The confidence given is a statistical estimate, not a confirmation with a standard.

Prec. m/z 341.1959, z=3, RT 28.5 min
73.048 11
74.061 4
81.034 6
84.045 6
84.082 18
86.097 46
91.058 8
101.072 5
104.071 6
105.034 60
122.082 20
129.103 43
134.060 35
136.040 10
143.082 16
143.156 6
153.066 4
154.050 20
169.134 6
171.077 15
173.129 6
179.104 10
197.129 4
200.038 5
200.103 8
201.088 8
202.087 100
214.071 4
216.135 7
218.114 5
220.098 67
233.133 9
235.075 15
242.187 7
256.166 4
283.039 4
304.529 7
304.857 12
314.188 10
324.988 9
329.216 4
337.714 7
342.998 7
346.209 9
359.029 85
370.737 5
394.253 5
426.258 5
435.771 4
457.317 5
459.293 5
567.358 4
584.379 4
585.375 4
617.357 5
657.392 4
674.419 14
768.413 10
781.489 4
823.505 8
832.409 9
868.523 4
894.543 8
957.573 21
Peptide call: SM(ox)ISKLKQA
How sure: very likely
Other candidates: none close
PTMs: oxidation on M2 | Molecular formula: C43H80N12O14S | Monoisotopic mass: 1020.5638 Da | Intensity explained: 20% | Cleavages seen: 5 of 8 | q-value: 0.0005
Peak annotations:
m/z 84.045: imm. Q-NH3
m/z 84.082: imm. K-NH3
m/z 86.097: imm. L/I
m/z 101.072: imm. Q
m/z 171.077: b2-CH4SO
m/z 200.103: y2-H2O
m/z 201.088: y2-NH3
m/z 218.114: y2
m/z 235.075: b2
m/z 337.714: y6²⁺
m/z 346.209: y3
m/z 394.253: y7²⁺
m/z 459.293: y4
m/z 657.392: y6-NH3
m/z 674.419: y6
m/z 868.523: b8-CH4SO

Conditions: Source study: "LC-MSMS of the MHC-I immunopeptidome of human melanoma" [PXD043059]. Biological source: Homo sapiens. Recorded for this sample: extract: MHC class I immunoprecipitated peptides. Note that the peptides were measured with no protease digestion. Acquisition instrument: orbitrap.